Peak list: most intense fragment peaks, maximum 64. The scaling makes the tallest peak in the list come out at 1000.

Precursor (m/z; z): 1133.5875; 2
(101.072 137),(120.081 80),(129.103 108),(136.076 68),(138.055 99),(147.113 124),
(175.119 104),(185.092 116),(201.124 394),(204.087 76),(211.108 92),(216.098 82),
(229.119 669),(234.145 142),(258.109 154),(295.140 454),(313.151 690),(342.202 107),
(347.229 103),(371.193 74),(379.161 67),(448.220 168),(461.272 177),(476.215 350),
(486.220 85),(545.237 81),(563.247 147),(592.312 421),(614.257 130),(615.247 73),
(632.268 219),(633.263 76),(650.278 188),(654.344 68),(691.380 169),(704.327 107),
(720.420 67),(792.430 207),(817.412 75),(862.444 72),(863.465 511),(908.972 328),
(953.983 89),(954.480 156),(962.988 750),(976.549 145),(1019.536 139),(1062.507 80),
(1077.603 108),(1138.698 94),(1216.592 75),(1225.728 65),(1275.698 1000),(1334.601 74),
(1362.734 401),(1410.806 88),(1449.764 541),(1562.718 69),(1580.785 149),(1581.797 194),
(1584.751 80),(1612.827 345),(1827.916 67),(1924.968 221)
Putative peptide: EVIPSQYSSPTTIATVMNLSK [secure, 99%]
Modified residues: none | Chemical formula: C99H164N24O34S | Precursor error: +1.9 ppm | Share of listed intensity explained: 76% | From protein: Peroxisomal bifunctional enzyme (EHHADH, Q08426)
Identified fragments: {"y_12": 1275.698, "y_18++": 962.988, "internal-PSQ": 313.151, "b_2": 229.119, "y_14": 1449.764, "y_8": 863.465, "internal-PSQ-H2O": 295.140, "y_5": 592.312, "y_13": 1362.734, "a_2": 201.124, "internal-PSQY": 476.215, "y_15": 1612.827, "y_18": 1924.968, "y_7": 792.430, "internal-PSQYSS": 650.278, "y_4": 461.272, "y_6": 691.380, "y_18-NH3++": 954.480, "internal-PSQYS": 563.247, "y_9": 976.549, "y_2": 234.145, "y_19++": 1019.536, "Q immonium": 101.072, "y_1": 147.113, "internal-PS": 185.092, "y_1-H2O": 129.103, "y_10": 1077.603, "b_3": 342.202, "y_3": 347.229, "b_2-H2O": 211.108, "y_18-H2O++": 953.983, "internal-SQ": 216.098, "b_7": 817.412, "b_6": 654.344, "Y immonium": 136.076, "y_17": 1827.916, "internal-SQY": 379.161}

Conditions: Source organism: Homo sapiens. Sample details: material: kidney tissue; method: LC-MS/MS, Q Exactive HF. The fragmentation method was HCD.